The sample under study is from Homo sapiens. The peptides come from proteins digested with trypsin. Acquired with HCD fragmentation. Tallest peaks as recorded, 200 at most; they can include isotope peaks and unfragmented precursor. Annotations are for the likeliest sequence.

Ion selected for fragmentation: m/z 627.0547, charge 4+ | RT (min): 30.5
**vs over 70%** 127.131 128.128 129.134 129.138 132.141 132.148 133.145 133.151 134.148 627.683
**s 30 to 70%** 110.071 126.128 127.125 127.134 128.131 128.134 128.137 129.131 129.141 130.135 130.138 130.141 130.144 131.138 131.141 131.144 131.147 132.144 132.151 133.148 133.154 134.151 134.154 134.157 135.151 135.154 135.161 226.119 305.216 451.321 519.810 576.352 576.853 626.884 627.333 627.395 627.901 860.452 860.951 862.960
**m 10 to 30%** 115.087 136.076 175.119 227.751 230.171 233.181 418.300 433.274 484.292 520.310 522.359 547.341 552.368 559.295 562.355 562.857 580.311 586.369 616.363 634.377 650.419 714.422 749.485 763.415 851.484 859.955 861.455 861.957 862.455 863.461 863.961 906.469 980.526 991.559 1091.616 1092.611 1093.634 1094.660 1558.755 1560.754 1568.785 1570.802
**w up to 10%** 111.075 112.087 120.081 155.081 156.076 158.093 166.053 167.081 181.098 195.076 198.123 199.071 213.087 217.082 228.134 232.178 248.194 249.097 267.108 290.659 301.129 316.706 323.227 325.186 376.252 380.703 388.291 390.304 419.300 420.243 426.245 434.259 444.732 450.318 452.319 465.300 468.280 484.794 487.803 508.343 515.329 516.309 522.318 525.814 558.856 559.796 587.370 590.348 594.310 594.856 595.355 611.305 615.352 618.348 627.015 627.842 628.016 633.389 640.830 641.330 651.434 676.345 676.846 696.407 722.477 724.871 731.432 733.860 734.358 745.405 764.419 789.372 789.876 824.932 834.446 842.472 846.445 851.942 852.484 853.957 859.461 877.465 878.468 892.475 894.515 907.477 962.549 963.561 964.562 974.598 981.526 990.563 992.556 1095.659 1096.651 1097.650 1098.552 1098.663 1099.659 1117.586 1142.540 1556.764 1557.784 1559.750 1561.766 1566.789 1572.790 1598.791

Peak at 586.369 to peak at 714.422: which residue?
Gap 128.053: glutamine (Q), residue mass 128.059.

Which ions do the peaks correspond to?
[(175.119, "y1"), (515.329, "y4"), (586.369, "y5"), (714.422, "y6"), (851.484, "y7"), (426.245, "y7++"), (980.526, "y8"), (1117.586, "y9"), (559.295, "y9++"), (640.830, "y10++"), (676.345, "y11++"), (733.860, "y12++"), (418.300, "b1"), (547.341, "b2"), (634.377, "b3"), (763.415, "b4"), (158.093, "y1-NH3"), (789.372, "y13-H2O++"), (616.363, "b3-H2O"), (745.405, "b4-H2O"), (390.304, "a1"), (110.071, "immonium H"), (112.087, "immonium R-NH3"), (136.076, "immonium Y"), (305.216, "whole tag"), (126.128, "tag reporter"), (127.125, "tag reporter"), (127.131, "tag reporter"), (127.134, "tag reporter"), (128.128, "tag reporter"), (128.131, "tag reporter"), (128.134, "tag reporter"), (128.137, "tag reporter"), (129.131, "tag reporter"), (129.134, "tag reporter"), (129.138, "tag reporter"), (129.141, "tag reporter"), (130.135, "tag reporter"), (130.138, "tag reporter"), (130.141, "tag reporter"), (130.144, "tag reporter"), (131.138, "tag reporter"), (131.141, "tag reporter"), (131.144, "tag reporter"), (131.147, "tag reporter"), (132.141, "tag reporter"), (132.144, "tag reporter"), (132.148, "tag reporter"), (132.151, "tag reporter"), (133.145, "tag reporter"), (133.148, "tag reporter"), (133.151, "tag reporter"), (133.154, "tag reporter"), (134.148, "tag reporter"), (134.151, "tag reporter"), (134.154, "tag reporter"), (134.157, "tag reporter"), (135.151, "tag reporter"), (135.154, "tag reporter"), (135.161, "tag reporter"), (111.075, "immonium H 13C"), (419.300, "b1 13C"), (559.796, "y9++ 13C"), (587.370, "y5 13C"), (641.330, "y10++ 13C"), (676.846, "y11++ 13C"), (734.358, "y12++ 13C"), (764.419, "b4 13C"), (789.876, "y13-H2O++ 13C"), (852.484, "y7 13C"), (981.526, "y8 13C")]

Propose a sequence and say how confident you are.
[TMTpro]-LESEM[Oxidation]EDAYHEHQANLLR
Assignment confidence: firm, 99%
Alternative assignments: -

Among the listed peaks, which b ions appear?
b1, b2, b3 and b4.

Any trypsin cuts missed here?
There are none.

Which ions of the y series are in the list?
y1, y4, y5, y6, y7, y8, y9, y10, y11 and y12.